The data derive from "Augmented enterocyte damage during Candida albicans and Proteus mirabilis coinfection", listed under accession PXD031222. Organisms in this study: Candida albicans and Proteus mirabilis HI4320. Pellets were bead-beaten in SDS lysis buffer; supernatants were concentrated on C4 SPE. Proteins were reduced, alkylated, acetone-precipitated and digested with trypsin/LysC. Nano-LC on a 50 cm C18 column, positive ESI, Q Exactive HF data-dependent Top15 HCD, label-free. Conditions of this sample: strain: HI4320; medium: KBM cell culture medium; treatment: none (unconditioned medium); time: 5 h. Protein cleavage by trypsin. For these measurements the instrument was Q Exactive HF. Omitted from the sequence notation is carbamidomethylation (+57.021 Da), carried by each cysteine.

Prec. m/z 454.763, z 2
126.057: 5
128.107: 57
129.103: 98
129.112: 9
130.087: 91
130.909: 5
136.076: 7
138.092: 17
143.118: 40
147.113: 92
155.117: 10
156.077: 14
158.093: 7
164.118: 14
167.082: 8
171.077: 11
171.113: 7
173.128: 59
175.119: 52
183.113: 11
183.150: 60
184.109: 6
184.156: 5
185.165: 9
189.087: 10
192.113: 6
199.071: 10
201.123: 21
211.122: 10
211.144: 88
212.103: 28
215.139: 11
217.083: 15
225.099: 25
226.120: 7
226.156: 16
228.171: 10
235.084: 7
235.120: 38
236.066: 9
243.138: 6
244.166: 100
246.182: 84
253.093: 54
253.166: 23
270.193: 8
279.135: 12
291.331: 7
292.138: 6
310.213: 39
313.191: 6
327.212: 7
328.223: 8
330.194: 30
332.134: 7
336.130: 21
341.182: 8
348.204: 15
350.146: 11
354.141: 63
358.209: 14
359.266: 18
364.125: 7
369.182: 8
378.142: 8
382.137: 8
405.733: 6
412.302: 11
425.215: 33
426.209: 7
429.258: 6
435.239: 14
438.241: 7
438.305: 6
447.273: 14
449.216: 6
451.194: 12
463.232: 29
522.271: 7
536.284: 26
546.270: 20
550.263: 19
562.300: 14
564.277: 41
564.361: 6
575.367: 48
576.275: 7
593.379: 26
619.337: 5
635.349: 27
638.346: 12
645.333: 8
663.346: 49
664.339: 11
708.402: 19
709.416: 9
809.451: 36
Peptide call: VTDHPIVK
Confidence: 99%
Modified residues: none
Theoretical neutral mass: 907.5127 Da
Species: Proteus mirabilis
Order taken from the database: H4-P5
Peak annotations: y1-18 129.10, y1 147.11, y1-17 130.09, y2 246.18, int TDH 354.14, a2 173.13, b6 663.35, int PIV 310.21, y7 809.45, int DHPI 463.23, a6 635.35, y5 593.38, b2 201.12, int TDH-18 336.13, y6 708.40, b5 550.26, y3 359.27, int HPI 348.20, int HPIV 447.27, int TDHP 451.19, b2-18 183.11, int DHP 350.15, y2-18 228.17, b6-18 645.33, a5 522.27, y4-18 438.31